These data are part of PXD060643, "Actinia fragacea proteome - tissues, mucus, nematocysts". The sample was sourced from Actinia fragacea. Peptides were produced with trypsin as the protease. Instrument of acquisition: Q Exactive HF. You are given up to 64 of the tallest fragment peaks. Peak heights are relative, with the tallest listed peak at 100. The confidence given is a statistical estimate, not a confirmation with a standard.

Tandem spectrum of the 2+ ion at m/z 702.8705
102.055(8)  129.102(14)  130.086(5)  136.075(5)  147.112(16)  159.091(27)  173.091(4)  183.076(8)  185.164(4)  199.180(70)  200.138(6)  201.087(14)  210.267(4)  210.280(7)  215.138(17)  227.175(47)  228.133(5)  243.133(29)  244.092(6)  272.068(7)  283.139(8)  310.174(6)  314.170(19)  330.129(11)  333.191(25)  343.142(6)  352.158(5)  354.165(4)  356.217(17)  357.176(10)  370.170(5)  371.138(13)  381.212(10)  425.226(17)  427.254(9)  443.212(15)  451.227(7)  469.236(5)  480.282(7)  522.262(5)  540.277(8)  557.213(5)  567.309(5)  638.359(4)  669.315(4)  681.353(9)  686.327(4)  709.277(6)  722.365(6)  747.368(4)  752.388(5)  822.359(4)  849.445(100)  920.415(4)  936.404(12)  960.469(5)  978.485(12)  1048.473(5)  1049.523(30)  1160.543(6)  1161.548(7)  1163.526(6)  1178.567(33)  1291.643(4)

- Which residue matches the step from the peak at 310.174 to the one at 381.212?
  Between the peaks lies a gap of 71.038, matching alanine (A), for which the residue mass is 71.037.

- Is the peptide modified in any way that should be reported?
  No, nothing to report.

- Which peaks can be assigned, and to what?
  147.11 [y1 +K]; 310.17 [y2 +Y]; 381.21 [y3 +A]; 480.28 [y4 +V]; 567.31 [y5 +S]; 681.35 [y6 +N]; 752.39 [y7 +A]; 849.45 [y8 +P]; 425.23 [y8++]; 978.49 [y9 +E]; 1049.52 [y10 +A]; 1178.57 [y11 +E]; 1291.64 [y12 +L]; 227.18 [b2 +IL]; 356.22 [b3 +E]; 427.25 [b4 +A]; 129.10 [y1-H2O]; 130.09 [y1-NH3]; 960.47 [y9-H2O]; 1161.55 [y11-NH3]; 199.18 [a2]; 173.09 [int(EA-CO)]; 183.08 [int(EA-H2O)]; 201.09 [int(EA)]; 215.14 [int(LE-CO)]; 243.13 [int(LE)]; 283.14 [int(PAN)]; 314.17 [int(LEA)]; 330.13 [int(EAE)]; 370.17 [int(PANS)]; 443.21 [int(LEAE)]; 469.24 [int(PANSV)]; 540.28 [int(PANSVA)]; 102.06 [imm(E)]; 136.08 [imm(Y)]

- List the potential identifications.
  * ILEAEPANSVAYK (0.99)